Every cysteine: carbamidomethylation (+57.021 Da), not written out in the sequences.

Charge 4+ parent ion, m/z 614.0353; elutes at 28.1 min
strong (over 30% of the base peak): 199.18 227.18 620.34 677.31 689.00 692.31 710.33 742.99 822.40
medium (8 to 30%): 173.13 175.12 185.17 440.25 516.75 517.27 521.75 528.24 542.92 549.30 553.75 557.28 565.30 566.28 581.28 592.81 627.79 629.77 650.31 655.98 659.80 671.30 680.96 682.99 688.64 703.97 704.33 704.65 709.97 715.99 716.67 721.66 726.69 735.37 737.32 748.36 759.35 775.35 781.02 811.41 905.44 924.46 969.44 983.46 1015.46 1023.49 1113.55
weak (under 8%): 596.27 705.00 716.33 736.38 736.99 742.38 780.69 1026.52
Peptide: ILVSSSRPQS(+79.97)PDHM(+15.99)SDASISSR (0.55); or ILVS(+79.97)SSRPQSPDHM(+15.99)SDASISSR (0.15); or ILVSS(+79.97)SRPQSPDHM(+15.99)SDASISSR (0.15); or ILVSSS(+79.97)RPQSPDHM(+15.99)SDASISSR (0.10)
From protein: Capping protein inhibiting regulator of actin like (Cracdl, E9Q3M9); Position in protein: 180-201; Precursor neutral mass: 2452.112 Da
Matched peaks (top candidate):
199.18	a2
227.18	b2
742.99	y20 3+
822.40	y8
620.34	y6
553.75	y10 2+
709.97	y19 3+
659.80	y12 2+
905.44	y9-CH4SO
969.44	y9
781.02	y21 3+ iso1
735.37	y7
521.75	y10-CH4SO 2+
1015.46	y19-H3PO4 2+
627.79	y12-CH4SO 2+
175.12	y1
549.30	y5
680.96	y18 3+
780.69	y21 3+

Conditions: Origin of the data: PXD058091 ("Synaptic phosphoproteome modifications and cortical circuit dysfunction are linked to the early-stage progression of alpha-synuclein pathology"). Sampled organism(s): Mus musculus. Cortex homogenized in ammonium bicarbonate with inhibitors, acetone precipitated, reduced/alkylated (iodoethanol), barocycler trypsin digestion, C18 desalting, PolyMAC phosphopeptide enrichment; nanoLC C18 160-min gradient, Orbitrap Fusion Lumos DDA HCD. The digesting enzyme was trypsin. Precursors were fragmented using HCD; instrument: Orbitrap Fusion Lumos.